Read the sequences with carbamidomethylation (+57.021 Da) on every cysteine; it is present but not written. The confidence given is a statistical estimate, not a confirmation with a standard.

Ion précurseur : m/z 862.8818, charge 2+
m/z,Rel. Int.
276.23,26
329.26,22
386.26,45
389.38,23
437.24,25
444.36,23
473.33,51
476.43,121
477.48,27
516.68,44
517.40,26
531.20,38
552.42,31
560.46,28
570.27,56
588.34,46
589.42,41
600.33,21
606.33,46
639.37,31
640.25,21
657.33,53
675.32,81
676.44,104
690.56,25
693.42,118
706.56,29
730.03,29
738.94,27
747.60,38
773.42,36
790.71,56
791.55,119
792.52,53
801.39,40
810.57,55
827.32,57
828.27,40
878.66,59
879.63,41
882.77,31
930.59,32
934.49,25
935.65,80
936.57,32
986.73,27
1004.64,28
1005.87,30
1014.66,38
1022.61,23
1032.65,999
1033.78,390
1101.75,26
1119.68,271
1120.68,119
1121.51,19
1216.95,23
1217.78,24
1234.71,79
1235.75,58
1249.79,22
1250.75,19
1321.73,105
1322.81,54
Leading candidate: SNSWMGSQGPM[+15.9949]SQRR [likely]
Observed mass: 1723.749 Da
Identified fragments:
m/z 693.42: y5
m/z 790.71: y6
m/z 1119.68: y10
m/z 606.33: b5
m/z 878.66: b8
m/z 935.65: b9
m/z 1032.65: b10
m/z 676.44: y5-NH3
m/z 1101.75: y10-H2O
m/z 588.34: b5-H2O
m/z 1014.66: b10-H2O
m/z 1249.79: b12-NH3
m/z 1004.64: a10
m/z 879.63: b8 isotope
m/z 936.57: b9 isotope
m/z 1033.78: b10 isotope
m/z 1120.68: y10 isotope

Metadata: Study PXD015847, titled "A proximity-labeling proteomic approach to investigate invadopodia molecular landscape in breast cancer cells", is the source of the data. organism=Homo sapiens. Recorded for this sample: strain: MDA-MB-231; material: cells; extract: avidin pulldown of biotinylated proteins. Proteolytic enzyme: trypsin. Measurements were performed with LTQ Orbitrap Velos as the instrument. Fragment m/z values are accurate only to about 0.5.